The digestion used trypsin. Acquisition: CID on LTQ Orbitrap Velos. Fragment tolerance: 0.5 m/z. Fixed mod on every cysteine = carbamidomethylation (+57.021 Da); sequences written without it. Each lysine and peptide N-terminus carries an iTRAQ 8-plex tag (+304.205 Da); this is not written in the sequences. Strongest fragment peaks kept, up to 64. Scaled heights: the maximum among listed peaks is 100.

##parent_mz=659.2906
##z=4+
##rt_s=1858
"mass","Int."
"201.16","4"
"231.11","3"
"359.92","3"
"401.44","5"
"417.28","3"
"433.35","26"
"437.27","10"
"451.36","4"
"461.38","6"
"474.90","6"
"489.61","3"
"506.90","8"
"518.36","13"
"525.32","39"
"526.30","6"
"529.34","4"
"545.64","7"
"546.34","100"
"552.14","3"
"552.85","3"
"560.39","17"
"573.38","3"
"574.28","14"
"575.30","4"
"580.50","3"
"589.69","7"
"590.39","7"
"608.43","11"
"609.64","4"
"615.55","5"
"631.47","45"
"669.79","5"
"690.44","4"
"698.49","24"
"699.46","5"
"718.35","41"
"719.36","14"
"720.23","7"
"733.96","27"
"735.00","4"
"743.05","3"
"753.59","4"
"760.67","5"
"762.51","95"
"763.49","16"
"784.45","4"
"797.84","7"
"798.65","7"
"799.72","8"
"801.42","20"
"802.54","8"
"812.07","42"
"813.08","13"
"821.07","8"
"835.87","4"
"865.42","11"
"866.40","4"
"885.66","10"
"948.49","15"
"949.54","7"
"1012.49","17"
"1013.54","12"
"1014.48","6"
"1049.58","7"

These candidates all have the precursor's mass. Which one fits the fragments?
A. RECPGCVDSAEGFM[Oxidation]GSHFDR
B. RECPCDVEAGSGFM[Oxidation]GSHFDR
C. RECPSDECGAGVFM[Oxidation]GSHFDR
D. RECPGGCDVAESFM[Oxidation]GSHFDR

C

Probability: 0.99
Assignments:
762.51	b_11 2+
812.07	b_12 2+
718.35	y_6
525.32	b_6 2+
733.96	b_10 2+
433.35	a_1 or y_7 2+
698.49	b_9 2+
1012.49	y_8
719.36	y_6 isotope
574.28	y_4
1013.54	y_8 isotope
865.42	y_7
885.66	b_13 2+
437.27	y_3
821.07	b_19 3+
506.90	y_8 2+
590.39	b_2
1049.58	b_6
461.38	b_1
669.79	b_8 2+
866.40	y_7 isotope
575.30	y_4 isotope
573.38	b_2-NH3